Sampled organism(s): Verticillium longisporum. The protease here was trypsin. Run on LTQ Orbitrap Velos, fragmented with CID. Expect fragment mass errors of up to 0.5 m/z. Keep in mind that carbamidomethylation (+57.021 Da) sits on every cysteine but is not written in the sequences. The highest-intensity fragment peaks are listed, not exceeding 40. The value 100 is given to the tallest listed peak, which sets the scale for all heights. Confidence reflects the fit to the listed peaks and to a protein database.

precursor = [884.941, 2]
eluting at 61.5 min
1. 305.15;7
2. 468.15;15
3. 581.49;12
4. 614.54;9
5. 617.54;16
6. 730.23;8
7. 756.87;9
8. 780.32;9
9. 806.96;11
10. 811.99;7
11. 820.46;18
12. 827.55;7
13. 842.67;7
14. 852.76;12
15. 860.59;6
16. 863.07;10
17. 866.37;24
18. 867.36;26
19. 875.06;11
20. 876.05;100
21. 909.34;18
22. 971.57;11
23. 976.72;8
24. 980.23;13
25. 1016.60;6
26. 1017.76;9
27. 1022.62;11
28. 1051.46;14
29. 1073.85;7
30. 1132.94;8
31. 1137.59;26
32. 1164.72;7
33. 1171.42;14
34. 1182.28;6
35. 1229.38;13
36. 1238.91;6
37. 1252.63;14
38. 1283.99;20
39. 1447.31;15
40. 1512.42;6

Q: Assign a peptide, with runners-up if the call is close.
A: QQFLDDLEQALYASK
Chance of being right: 99%
Alternative assignments: none close

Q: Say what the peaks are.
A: y3 at 305.15; y4 at 468.15; y5 at 581.49; b6-NH3 at 730.23; y13++ at 756.87; y7 at 780.32; b7 at 860.59; parent-H2O++ at 876.05; y8 at 909.34; b8-H2O at 971.57; y9 at 1022.62; y10 at 1137.59; b10-NH3 at 1171.42; y11 at 1252.63

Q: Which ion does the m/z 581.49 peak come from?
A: Peak m/z 581.49 -> y5: the last 5 residues (LYASK), charge 1+.

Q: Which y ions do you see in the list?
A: y3, y4, y5, y7, y8, y9, y10, y11 and y13.

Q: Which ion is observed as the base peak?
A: mz=876.05; ion=parent-H2O++; description=the whole peptide after loss of water

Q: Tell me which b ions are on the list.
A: b7.